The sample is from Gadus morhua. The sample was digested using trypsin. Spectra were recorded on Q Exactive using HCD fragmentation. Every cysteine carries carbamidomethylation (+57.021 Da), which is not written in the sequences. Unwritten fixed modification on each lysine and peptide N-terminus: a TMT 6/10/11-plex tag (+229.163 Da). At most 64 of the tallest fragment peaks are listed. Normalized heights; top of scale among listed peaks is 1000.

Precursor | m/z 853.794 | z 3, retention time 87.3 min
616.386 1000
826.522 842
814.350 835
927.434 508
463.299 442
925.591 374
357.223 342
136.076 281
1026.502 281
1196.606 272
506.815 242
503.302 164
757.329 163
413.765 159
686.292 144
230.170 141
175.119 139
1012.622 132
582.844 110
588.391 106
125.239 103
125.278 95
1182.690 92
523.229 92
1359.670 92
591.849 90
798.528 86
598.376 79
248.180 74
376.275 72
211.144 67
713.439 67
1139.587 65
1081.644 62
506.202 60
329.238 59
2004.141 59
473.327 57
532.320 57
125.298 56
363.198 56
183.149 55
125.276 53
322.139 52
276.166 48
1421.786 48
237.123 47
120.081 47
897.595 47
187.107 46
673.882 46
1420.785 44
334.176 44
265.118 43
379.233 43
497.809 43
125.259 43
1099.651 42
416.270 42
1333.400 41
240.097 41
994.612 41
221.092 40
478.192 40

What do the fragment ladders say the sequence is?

Precursor record: m/z 853.794 | charge 3+ | neutral mass 2558.360 Da.

y ladder, starting at 19.018 for water plus a proton, read from the C-terminus:
y1 175.119: +156.101 = R
y2 276.166: +101.047 = T
y3 363.198: +87.032 = S
y4 523.229: +160.031 = C(+57.02)
y5 686.292: +163.063 = Y
y6 757.329: +71.037 = A
y7 814.350: +57.021 = G
y8 927.434: +113.084 = L/I
y9 1026.502: +99.068 = V
y10 1139.587: +113.085 = L/I
y11 1196.606: +57.019 = G
y12 1359.670: +163.064 = Y
From the last y ion to the intact peptide (MH+): 1199.70 = a gap, left open

b ladder (N-terminus first), start = proton (1.007):
b1 329.238: +328.231 = V with the terminal +229.16
b2 416.270: +87.032 = S
b3 503.302: +87.032 = S
b4 616.386: +113.084 = L/I
b5 713.439: +97.053 = P
b6 826.522: +113.083 = L/I
b7 925.591: +99.069 = V
b8 1012.622: +87.031 = S
b9 1099.651: +87.029 = S
b ion 1420.785: +321.134 = a gap, left open

b 1099.651 plus y 1359.670 differs from the neutral mass plus two protons by 101.05 = T

The matched sequence, VSSLPLVSSTYGLVLGAYCSTR, has a theoretical mass of 2558.362 Da. The ladders do not distinguish L from I.

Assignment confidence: near certain, 99%
Labelled peaks: 616.386 (b(4)), 826.522 (b(6)), 814.350 (y(7)), 927.434 (y(8)), 925.591 (b(7)), 136.076 (Imm-Y), 1026.502 (y(9)), 1196.606 (y(11)), 503.302 (b(3)), 757.329 (y(6)), 686.292 (y(5)), 230.170 (tag ion), 175.119 (y(1)), 1012.622 (b(8)), 588.391 (a(4)), 1182.690 (b(10)-H2O), 523.229 (y(4)), 1359.670 (y(12)), 798.528 (a(6)), 598.376 (b(4)-H2O), 211.144 (int. LP), 713.439 (b(5)), 1139.587 (y(10)), 1081.644 (b(9)-H2O), 506.202 (y(4)-NH3), 329.238 (b(1)), 363.198 (y(3)), 183.149 (int. LP-CO), 322.139 (int. TYG), 276.166 (y(2)), 1421.786 (b(12) iso1), 237.123 (int. TY-CO), 897.595 (a(7)), 187.107 (int. VS), 1420.785 (b(12)), 334.176 (int. YGL), 265.118 (int. TY), 1099.651 (b(9)), 416.270 (b(2)), 994.612 (b(8)-H2O), 221.092 (int. YG)